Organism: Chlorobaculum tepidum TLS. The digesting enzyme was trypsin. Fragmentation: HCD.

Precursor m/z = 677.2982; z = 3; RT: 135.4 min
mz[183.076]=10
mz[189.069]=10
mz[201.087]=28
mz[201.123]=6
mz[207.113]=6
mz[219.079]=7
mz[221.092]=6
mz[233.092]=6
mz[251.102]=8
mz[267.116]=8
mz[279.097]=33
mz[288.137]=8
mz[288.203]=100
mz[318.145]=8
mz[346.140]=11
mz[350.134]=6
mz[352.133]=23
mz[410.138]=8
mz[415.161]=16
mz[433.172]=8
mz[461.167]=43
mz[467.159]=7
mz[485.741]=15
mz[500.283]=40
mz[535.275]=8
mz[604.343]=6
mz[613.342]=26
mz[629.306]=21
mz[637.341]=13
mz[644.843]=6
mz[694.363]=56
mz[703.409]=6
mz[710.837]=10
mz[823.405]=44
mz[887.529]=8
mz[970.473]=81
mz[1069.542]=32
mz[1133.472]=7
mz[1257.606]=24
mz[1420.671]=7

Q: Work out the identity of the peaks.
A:
288.203 y2
970.473 y8
694.363 y6
823.405 y7
461.167 b4-H2O
500.283 y4
279.097 int(YD)
1069.542 y9
201.087 b2
1257.606 y11
352.133 int(MYG)
629.306 y11++
485.741 y8++
637.341 y5
346.140 b3-H2O
710.837 y12++
183.076 b2-H2O
189.069 int(GM)
288.137 int(GMV)
251.102 int(YD-CO)
410.138 int(YDM)
535.275 y9++
467.159 int(DMYG)
1420.671 y12
350.134 int(AYD)
221.092 int(YG)

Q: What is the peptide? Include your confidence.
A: EAYDMYGMVFEGHPDLR
Posterior probability: 99%